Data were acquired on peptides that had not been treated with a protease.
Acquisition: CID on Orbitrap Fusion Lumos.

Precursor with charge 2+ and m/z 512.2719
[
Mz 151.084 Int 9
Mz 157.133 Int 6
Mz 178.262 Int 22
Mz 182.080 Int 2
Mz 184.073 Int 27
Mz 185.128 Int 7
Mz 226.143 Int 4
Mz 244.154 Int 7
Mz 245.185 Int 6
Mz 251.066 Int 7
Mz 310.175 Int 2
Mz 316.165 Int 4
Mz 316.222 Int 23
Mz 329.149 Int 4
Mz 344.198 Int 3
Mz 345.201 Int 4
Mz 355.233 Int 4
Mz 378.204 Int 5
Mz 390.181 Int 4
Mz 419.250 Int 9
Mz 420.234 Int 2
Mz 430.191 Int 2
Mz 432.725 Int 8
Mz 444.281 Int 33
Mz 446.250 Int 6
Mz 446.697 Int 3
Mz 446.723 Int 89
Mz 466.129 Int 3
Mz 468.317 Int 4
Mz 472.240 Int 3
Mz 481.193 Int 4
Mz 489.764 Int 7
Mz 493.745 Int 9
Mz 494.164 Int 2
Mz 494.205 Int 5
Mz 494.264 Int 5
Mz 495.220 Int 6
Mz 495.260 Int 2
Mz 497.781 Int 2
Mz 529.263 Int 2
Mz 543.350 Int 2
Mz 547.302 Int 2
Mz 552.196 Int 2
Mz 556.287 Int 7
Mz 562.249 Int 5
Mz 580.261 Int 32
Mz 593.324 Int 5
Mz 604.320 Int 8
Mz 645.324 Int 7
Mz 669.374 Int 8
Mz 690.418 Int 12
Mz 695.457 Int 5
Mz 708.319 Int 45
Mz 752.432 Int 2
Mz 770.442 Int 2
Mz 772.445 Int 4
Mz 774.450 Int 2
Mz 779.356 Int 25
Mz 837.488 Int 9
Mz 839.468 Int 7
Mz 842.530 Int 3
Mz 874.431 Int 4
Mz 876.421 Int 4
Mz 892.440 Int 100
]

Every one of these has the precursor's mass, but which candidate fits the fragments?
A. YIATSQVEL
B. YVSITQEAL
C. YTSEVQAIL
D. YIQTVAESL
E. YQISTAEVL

It is C, YTSEVQAIL. The b and y ions that match come to 1 for A, 1 for B, 9 for C, 1 for D and 1 for E.

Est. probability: 99%
What each peak is: y2 (245.19); y3 (316.22); y4 (444.28); y5 (543.35); b4 (481.19); b5 (580.26); b6 (708.32); b7 (779.36); b8 (892.44); b5-H2O (562.25); b8-H2O (874.43)
Likely also present: IAAVIARFY, charge 2, m/z 512.30; its peaks: y1 (182.08); b2 (185.13); y2 (329.15); b4 (355.23); b5 (468.32); y4 (556.29); y5 (669.37); b7 (695.46)